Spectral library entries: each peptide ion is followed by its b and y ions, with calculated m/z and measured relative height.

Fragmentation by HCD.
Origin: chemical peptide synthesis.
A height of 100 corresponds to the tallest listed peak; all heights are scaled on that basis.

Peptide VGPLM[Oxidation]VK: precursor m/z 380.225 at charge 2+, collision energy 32
147.113[100] <y1>
157.097[11] <b2>
246.181[71] <y2>
254.150[75] <b3>
367.234[23] <b4>
393.217[61] <y3>
514.269[17] <b5>

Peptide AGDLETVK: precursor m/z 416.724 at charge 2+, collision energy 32
129.066[42] <b2>
147.113[100] <y1>
244.093[23] <b3>
246.181[27] <y2>
347.229[35] <y3>
476.271[47] <y4>
589.356[63] <y5>
704.383[59] <y6>
761.404[94] <y7>

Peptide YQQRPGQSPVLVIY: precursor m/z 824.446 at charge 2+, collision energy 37
182.081[20] <y1>
292.129[44] <b2>
295.165[47] <y2>
420.188[4] <b3>
429.714[10] <b7++>
473.230[41] <b8++>
521.757[69] <b9++>
571.291[94] <b10++>
576.289[48] <b4>
627.833[26] <b11++>
673.342[6] <b5>
677.367[6] <b12++>
730.363[6] <b6>
858.422[35] <b7>
945.454[82] <b8>
1141.575[100] <b10>
1254.659[78] <b11>
1353.727[35] <b12>
1356.763[3] <y12>

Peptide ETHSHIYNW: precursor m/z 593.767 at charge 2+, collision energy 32
205.097[51] <y1>
231.098[5] <b2>
296.627[4] <b5++>
319.140[50] <y2>
353.169[12] <b6++>
368.156[13] <b3>
434.701[12] <b7++>
455.188[22] <b4>
478.722[4] <y7++>
482.203[4] <y3>
491.723[23] <b8++>
529.246[14] <y8++>
592.247[100] <b5>
705.331[93] <b6>
819.378[5] <y6>
868.395[32] <b7>
956.437[7] <y7>
982.438[28] <b8>

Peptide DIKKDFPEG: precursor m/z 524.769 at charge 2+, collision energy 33
205.082[7] <y2>
229.118[28] <b2>
302.135[100] <y3>
357.213[2] <b3>
410.714[37] <y7++>
422.732[17] <b7++>
449.203[16] <y4>
467.256[73] <y8++>
485.308[5] <b4>
487.253[33] <b8++>
600.335[13] <b5>
692.325[33] <y6>
747.404[38] <b6>
820.420[67] <y7>

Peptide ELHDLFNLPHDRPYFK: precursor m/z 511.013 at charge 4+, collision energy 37
147.113[22] <y1>
243.134[1] <b2>
248.114[1] <b4++>
294.181[14] <y2>
321.500[3] <y7+++>
353.851[16] <y8+++>
380.193[14] <b3>
413.216[6] <y6++>
481.746[90] <y7++>
495.220[38] <b4>
530.272[100] <y8++>
554.297[10] <y4>
583.290[2] <b14+++>
586.814[4] <y9++>
600.306[3] <y14+++>
608.304[31] <b5>
643.836[3] <y10++>
710.398[20] <y5>
717.370[5] <y11++>
755.372[19] <b6>
825.425[42] <y6>
831.425[1] <y13++>
869.415[14] <b7>
962.484[25] <y7>
1059.537[19] <y8>